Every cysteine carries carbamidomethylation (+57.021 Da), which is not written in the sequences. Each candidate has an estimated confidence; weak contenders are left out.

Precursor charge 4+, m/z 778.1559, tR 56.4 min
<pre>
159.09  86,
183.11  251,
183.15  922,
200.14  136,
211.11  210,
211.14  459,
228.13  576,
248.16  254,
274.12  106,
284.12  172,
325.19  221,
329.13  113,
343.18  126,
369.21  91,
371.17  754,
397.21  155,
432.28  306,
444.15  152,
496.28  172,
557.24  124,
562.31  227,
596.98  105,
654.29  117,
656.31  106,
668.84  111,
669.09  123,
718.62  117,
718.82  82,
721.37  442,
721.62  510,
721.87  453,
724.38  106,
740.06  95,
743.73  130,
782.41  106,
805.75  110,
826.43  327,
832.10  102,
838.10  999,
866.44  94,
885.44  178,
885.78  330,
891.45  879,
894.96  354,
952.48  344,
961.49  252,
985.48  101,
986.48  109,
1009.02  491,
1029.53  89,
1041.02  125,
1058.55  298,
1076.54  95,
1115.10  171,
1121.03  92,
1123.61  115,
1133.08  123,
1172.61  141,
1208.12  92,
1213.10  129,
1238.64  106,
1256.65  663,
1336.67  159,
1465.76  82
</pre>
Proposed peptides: {"INPICPADLVIDHSVQVDFVRSSDALTK": "high"}
Mods: only the fixed ones; Elemental formula: C136H221N37O44S; Calculated monoisotopic mass: 3108.5914 Da; Precursor mass error: +1.0 ppm; Backbone bonds with an ion: 18 of 27; Protein: Cytoplasmic aconitate hydratase (Irp-1A, Q9NFX3); Location: 120-147; Organism: Drosophila melanogaster; Observed mass: 3108.594 Da
Peak labels: int(PI-CO) (183.15), a2 (200.14), b2-NH3 (211.11), int(PI) (211.14), b2 (228.13), y2 (248.16), int(IC) (274.12), int(PAD) (284.12), b3 (325.19), int(CPA) (329.13), int(PIC) (371.17), int(PADL) (397.21), y4 (432.28), int(CPAD) (444.15), int(PADLV) (496.28), y10²⁺ (562.31), y16³⁺ (596.98), int(PICPAD) (654.29), y7 (721.37), y13-H2O²⁺ (724.38), y20³⁺ (743.73), y22³⁺ (805.75), y15²⁺ (826.43), y23³⁺ (838.10), y24³⁺ (891.45), y16²⁺ (894.96), y17²⁺ (952.48), y26³⁺ (961.49), b18-NH3²⁺ (985.48), y18²⁺ (1009.02), y19²⁺ (1058.55), b10-NH3 (1076.54), y20²⁺ (1115.10), y10 (1123.61), y21²⁺ (1172.61), y22²⁺ (1208.12), y11 (1238.64), y23²⁺ (1256.65), y24²⁺ (1336.67), y13 (1465.76)

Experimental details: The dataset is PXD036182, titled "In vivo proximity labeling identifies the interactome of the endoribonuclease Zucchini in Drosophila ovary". The sample was obtained from Drosophila melanogaster. Ovaries lysed in SDS, acetone precipitated, urea denatured, reduced, alkylated, trypsin digested; biotinylated peptides enriched on streptavidin beads and eluted with acetonitrile/TFA; label-free LC-MS/MS on Orbitrap Eclipse. Conditions of this sample: material: ovary; genotype: transgenic Zucchini-TurboID; treatment: bait: Zucchini-TurboID; extract: streptavidin-enriched biotinylated peptides. Protease for the digest: trypsin. The instrument was Orbitrap Eclipse, and the fragmentation method was HCD.